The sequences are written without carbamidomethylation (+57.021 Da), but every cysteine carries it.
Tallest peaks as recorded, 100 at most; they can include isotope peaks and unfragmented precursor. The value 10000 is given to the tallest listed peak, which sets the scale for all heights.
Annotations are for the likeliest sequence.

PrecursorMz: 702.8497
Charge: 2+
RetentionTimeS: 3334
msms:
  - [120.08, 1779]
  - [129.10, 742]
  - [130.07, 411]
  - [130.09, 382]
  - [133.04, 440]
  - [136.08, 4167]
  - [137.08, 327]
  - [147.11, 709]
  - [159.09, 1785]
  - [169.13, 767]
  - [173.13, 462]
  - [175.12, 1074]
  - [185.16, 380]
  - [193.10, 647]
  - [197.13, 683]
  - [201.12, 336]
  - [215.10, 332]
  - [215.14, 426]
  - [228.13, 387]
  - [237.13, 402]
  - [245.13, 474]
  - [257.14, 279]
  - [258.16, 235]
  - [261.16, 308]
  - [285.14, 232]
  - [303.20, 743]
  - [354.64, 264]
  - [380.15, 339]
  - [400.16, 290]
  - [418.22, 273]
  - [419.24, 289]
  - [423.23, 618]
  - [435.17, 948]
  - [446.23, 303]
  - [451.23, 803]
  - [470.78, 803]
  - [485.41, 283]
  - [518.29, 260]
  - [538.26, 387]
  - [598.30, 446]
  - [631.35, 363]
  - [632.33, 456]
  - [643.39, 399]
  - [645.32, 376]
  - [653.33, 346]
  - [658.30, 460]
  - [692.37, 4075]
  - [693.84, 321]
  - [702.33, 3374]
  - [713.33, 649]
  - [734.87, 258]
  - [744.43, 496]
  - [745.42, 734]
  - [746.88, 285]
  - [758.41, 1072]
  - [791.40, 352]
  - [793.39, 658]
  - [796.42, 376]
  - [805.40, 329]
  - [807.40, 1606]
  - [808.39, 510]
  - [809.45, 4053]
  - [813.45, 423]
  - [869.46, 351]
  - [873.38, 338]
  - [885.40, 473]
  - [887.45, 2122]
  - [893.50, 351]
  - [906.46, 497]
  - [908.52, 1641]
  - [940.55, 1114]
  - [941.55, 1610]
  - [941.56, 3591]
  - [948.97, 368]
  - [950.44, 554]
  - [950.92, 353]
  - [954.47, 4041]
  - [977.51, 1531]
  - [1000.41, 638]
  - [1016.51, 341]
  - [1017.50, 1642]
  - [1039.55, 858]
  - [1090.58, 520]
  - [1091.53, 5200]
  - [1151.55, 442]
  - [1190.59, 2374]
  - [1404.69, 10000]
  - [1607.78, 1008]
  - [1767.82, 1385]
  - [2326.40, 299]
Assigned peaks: immonium F at 120.08, y_1 at 175.12, b_2 at 215.10, internal HFD at 400.16, a_4 at 423.23, b_4 at 451.23, b_5 at 598.30, y_6 at 692.37, p-H2O++ at 693.84, b_6 at 713.33, y_7 at 807.40, y_8 at 954.47, y_9 at 1091.53, y_10 at 1190.59, p at 1404.69
Suggested sequence: VDVHFDPTTAFR
Conf.: 99%
PTMs: none
Calculated mass: 1403.6834 Da
Mass error: +1.1 ppm
Bond coverage: 6 of 11
From protein: Agrin (AGRN, O00468)
Position in protein: 1204-1215
Precursor neutral mass: 1403.685 Da

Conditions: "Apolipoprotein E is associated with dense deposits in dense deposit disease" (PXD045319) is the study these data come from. Sampled organism(s): Homo sapiens. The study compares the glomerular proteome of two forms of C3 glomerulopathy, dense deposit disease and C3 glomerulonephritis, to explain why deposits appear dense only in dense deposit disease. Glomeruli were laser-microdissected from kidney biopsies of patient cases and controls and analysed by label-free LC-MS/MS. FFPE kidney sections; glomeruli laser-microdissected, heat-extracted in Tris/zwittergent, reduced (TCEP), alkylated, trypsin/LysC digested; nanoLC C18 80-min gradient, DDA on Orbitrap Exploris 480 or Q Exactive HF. Sample details: material: laser-microdissected glomeruli (FFPE kidney biopsy). Proteins were cut into peptides with trypsin.